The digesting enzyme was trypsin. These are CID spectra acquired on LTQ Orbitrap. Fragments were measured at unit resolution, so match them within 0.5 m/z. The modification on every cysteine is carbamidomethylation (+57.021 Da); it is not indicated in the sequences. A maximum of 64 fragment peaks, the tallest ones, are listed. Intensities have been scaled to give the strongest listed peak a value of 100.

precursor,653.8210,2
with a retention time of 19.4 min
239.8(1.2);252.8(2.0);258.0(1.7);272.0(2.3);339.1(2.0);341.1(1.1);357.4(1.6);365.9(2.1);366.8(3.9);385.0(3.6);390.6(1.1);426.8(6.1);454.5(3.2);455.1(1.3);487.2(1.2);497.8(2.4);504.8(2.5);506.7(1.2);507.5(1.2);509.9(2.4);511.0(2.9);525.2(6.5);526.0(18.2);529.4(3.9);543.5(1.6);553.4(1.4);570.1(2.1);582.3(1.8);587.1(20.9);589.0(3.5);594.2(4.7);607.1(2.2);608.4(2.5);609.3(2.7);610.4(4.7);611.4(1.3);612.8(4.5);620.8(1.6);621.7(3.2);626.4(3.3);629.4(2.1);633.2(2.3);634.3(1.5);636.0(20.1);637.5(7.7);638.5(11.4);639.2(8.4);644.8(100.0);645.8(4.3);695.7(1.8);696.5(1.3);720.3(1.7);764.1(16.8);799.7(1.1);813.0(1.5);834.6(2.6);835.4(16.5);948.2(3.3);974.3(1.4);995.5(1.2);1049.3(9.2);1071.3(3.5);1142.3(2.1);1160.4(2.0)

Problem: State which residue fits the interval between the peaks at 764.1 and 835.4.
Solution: Difference 71.3, in line with alanine (A) (residue mass 71.0).

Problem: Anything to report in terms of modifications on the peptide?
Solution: Yes, namely oxidation on M9.

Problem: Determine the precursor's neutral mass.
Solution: Using (m/z − 1.00728) × 2, the mass is 1305.627 Da.

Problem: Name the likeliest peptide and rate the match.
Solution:
* QETLALGNM(ox)DAK (0.99)

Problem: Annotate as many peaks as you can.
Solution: 526.0 b5-NH3; 594.2 y5; 639.2 b6-NH3; 644.8 precursor-H2O²⁺; 764.1 y7; 835.4 y8; 948.2 y9; 1049.3 y10; 1071.3 b10-H2O; 1142.3 b11-H2O